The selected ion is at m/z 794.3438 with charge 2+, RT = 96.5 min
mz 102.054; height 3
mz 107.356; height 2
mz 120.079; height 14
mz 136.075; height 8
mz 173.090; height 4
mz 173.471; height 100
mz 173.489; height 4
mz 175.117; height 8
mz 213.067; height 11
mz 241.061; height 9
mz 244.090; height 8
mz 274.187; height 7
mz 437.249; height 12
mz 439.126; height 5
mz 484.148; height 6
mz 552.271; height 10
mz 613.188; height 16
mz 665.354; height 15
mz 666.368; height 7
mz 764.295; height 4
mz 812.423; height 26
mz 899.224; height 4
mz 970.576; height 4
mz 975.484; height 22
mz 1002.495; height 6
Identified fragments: 175.117 -> y1 +R, 274.187 -> y2 +V, 437.249 -> y3 +Y, 552.271 -> y4 +D, 665.354 -> y5 +L, 812.423 -> y6 +F, 975.484 -> y7 +Y, 241.061 -> b2 +C(+39.99)P, 484.148 -> b4 +EN, 613.188 -> b5 +E, 213.067 -> a2, 244.090 -> int(EN), 102.054 -> immonium E, 120.079 -> immonium F, 136.075 -> immonium Y
Assignment: C(+39.99)PENEYFLDYVR 0.75
Observed mass: 1586.673 Da

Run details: The sample was obtained from Labeo rohita. Sample conditions: material: intestine tissue; treatment: vehicle (PBS injection); time: 48 hours post infection. Digestion was done with trypsin. Mass spectrometer: Orbitrap Fusion. Fragmentation method: HCD.